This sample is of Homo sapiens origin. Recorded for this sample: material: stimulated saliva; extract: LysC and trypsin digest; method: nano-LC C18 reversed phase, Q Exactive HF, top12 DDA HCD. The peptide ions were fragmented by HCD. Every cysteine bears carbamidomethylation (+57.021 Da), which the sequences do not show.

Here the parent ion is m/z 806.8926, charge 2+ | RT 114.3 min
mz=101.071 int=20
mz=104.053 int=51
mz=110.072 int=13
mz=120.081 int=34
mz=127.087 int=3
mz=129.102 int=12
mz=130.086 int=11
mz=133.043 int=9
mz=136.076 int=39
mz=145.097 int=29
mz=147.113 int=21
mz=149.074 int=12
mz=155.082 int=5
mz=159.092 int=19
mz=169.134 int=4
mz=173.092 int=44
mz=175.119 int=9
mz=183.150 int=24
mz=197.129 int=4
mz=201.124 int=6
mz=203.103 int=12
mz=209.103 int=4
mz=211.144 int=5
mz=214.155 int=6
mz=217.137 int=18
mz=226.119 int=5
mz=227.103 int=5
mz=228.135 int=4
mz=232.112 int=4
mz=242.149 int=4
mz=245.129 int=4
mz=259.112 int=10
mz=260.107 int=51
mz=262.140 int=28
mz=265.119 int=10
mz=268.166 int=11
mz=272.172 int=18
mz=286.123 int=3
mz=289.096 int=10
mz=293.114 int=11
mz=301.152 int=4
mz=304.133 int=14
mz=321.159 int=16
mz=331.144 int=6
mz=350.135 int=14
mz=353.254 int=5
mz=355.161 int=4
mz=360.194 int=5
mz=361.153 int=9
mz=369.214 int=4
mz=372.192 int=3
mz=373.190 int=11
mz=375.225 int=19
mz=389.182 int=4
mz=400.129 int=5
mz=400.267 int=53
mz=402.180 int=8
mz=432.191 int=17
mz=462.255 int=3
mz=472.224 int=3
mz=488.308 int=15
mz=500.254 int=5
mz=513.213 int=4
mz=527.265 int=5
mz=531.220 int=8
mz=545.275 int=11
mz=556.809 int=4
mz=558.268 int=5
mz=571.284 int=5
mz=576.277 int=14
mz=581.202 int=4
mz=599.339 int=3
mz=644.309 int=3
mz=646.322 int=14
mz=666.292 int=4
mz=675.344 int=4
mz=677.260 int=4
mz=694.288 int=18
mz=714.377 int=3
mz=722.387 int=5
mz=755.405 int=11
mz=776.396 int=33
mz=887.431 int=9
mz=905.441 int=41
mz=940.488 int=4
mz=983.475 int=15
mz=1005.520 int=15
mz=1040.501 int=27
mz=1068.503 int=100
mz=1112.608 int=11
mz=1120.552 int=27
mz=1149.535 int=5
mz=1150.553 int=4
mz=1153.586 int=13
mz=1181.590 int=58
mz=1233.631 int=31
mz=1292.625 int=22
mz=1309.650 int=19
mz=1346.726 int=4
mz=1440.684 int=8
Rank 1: TAMQLYECQLIDK
Reliability: 0.99
Modified residues: only the fixed ones
Monoisotopic mass: 1611.7637 Da
Intensity explained: 57%
Bonds covered: 10 of 12
From protein: Desmoplakin (DSP, P15924)
Order not shown by the fragments: T1-A2, C8-Q9
Fragment ions: {"imm Q": 101.071, "imm M": 104.053, "y1-H2O": 129.102, "y1-NH3": 130.086, "imm C(cam)": 133.043, "imm Y": 136.076, "a2": 145.097, "y1": 147.113, "b2-H2O": 155.082, "b2": 173.092, "int(QL-CO)": 214.155, "int(MQ-CO)": 232.112, "int(QL)": 242.149, "int(MQ)": 260.107, "y2": 262.140, "int(YE-CO)": 265.119, "b3-H2O": 286.123, "int(CQ)": 289.096, "int(YE)": 293.114, "b3": 304.133, "int(AMQ)": 331.144, "int(MQL)": 373.190, "y3": 375.225, "int(CQL)": 402.180, "b4": 432.191, "y4": 488.308, "b5-H2O": 527.265, "int(ECQL)": 531.220, "b5": 545.275, "int(YECQ)": 581.202, "y5-NH3": 599.339, "y10-H2O^2+": 646.322, "y6": 776.396, "y7-H2O": 887.431, "y7": 905.441, "y8": 1068.503, "y9": 1181.590, "y10-NH3": 1292.625, "y10": 1309.650, "y11": 1440.684}